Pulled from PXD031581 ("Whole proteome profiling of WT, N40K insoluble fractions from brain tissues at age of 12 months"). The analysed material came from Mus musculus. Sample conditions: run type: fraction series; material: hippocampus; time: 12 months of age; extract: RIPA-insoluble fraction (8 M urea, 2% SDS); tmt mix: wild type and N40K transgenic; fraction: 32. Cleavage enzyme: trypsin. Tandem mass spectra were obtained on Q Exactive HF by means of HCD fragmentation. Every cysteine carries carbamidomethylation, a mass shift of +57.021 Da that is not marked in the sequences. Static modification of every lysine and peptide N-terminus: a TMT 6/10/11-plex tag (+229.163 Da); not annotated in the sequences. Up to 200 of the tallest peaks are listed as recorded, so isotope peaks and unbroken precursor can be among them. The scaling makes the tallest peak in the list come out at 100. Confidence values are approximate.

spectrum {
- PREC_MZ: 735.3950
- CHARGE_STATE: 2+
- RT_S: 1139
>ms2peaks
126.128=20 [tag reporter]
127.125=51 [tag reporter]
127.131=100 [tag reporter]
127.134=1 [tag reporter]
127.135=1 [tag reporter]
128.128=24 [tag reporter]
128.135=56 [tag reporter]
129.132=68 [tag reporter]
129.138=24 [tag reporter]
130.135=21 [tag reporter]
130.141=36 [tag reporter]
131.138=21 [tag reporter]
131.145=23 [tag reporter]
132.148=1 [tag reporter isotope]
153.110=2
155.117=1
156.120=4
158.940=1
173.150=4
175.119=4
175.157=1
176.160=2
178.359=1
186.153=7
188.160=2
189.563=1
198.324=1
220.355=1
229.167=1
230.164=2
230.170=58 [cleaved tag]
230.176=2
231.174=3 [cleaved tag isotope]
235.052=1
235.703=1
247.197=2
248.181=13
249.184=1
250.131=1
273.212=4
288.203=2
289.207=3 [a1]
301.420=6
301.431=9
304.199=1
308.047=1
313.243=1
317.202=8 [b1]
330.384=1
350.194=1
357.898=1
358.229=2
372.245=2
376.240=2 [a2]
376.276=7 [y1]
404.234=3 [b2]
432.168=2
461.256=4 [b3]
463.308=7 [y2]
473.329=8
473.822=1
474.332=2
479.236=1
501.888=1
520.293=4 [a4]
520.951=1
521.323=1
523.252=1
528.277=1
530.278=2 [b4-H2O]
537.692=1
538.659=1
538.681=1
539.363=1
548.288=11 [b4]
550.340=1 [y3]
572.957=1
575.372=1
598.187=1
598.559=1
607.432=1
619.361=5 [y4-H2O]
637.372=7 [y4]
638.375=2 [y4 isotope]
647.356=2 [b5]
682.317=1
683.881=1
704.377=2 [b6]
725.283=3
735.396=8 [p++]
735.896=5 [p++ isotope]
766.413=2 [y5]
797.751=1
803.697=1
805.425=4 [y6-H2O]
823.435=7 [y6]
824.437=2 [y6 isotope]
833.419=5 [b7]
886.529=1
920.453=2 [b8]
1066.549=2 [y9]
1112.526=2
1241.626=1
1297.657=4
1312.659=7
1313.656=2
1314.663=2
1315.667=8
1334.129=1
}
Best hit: SSGSVGESSSK, probability 0.99
Chemical formula: C54[13C]8H106N14[15N]2O24
Cleavages seen: 10 of 10
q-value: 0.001
Protein: Keratin, type I cytoskeletal 10 (KRT10, P13645)
Species: Homo sapiens
Measured neutral mass: 1468.775 Da
Order not fixed by the main ion series: none